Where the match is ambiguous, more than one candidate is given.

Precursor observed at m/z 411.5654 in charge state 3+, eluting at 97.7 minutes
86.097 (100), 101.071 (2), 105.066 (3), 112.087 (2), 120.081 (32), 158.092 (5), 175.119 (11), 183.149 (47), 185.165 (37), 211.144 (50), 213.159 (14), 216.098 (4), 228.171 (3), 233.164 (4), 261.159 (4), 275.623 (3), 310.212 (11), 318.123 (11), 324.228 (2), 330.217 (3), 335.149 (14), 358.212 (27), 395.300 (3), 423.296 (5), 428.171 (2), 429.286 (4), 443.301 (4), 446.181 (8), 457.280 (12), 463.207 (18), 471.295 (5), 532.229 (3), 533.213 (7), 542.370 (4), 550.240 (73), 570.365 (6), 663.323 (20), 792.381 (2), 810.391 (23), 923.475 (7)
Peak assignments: 175.12 (y1 +R), 335.15 (y2 +C(cam)), 463.21 (y3 +Q), 550.24 (y4 +S), 275.62 (y4++), 663.32 (y5 +I), 810.39 (y6 +F), 923.48 (y7 +L), 213.16 (b2 +VL), 310.21 (b3 +P), 423.30 (b4 +L), 570.37 (b5 +F), 158.09 (y1-NH3), 318.12 (y2-NH3), 446.18 (y3-NH3), 532.23 (y4-H2O), 533.21 (y4-NH3), 792.38 (y6-H2O), 185.17 (a2), 395.30 (a4), 542.37 (a5), 183.15 (int. LP-CO), 211.14 (int. LP), 216.10 (int. SQ), 233.16 (int. LF-CO), 261.16 (int. LF), 324.23 (int. LPL), 358.21 (int. PLF), 471.30 (int. LPLF), 86.10 (imm(L/I)), 101.07 (imm(Q)), 112.09 (imm(R-NH3)), 120.08 (imm(F))
First choice: VLPLFISQC(cam)R (0.99)
Calculated mass: 1231.6747 Da; Explained intensity: 95%; Bonds covered: 8 of 9; Measured neutral mass: 1231.674 Da

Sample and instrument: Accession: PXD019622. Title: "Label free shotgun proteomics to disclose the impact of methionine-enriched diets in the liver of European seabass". The sample material stems from Dicentrarchus labrax. Experimental condition: material: liver; time: 85 days of feeding. Peptides were generated by digestion with trypsin. Instrument used: Q Exactive.